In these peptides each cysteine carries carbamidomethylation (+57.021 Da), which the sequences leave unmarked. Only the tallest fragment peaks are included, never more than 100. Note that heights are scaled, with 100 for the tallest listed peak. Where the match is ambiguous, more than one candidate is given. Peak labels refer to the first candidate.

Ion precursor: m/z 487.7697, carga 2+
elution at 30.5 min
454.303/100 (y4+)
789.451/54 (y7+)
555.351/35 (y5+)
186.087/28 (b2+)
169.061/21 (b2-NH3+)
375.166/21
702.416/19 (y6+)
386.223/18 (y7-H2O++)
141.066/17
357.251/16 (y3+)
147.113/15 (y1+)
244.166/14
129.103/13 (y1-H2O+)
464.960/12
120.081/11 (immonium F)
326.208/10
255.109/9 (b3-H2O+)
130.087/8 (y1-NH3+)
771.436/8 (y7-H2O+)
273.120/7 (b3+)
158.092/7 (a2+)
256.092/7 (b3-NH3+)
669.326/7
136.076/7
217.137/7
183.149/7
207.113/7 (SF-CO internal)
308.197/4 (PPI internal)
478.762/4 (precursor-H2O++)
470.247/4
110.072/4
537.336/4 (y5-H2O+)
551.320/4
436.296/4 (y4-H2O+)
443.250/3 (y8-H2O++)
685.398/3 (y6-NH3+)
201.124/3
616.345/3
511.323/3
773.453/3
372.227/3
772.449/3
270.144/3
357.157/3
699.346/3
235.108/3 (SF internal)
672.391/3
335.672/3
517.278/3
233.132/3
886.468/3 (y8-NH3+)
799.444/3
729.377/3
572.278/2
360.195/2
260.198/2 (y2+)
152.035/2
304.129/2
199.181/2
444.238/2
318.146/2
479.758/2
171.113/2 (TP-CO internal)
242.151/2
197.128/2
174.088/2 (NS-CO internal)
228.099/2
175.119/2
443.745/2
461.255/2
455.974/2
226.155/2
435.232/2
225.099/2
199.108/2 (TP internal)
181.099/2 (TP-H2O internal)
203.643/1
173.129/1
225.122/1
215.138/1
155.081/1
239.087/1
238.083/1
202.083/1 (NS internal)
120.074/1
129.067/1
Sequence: ANSFTPPIK
Assignment confidence: firm, 99%
PTMs: none
Calculated monoisotopic mass: 973.5233 Da
Matched intensity: 67%
Neutral mass: 973.525 Da
Order not shown by the fragments: A1-N2

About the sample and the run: Sample from Homo sapiens. Fragmentation by HCD.